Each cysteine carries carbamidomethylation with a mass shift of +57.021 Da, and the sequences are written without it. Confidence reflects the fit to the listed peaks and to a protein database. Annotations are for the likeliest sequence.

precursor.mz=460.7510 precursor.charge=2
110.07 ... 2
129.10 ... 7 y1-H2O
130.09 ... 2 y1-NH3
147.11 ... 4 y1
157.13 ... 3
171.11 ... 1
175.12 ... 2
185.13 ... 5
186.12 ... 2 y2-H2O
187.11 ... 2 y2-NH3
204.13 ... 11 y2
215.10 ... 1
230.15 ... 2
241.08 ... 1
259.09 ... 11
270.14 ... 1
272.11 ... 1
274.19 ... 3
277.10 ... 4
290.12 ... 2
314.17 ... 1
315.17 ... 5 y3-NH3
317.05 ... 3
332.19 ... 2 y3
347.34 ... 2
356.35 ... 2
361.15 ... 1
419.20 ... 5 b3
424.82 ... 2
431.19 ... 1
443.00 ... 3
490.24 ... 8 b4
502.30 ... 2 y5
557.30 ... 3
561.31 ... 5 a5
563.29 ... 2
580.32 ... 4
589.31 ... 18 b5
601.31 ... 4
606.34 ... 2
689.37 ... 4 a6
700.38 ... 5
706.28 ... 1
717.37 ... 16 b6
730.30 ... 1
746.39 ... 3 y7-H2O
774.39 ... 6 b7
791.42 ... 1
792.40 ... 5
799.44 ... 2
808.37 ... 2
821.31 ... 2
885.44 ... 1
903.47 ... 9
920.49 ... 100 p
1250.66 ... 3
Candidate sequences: {"RFDAVQGK": 0.99}
Elemental formula: C40H65N13O12; Calculated monoisotopic mass: 919.4876 Da; Mass error: -0.1 ppm; Intensity explained: 66%; Observed mass: 919.487 Da; Order not shown by the fragments: R1-D3

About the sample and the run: The digestion used trypsin. The instrument was Orbitrap Fusion Lumos. Multiply charged fragments may be listed at their singly charged m/z, since the data were charge-deconvoluted.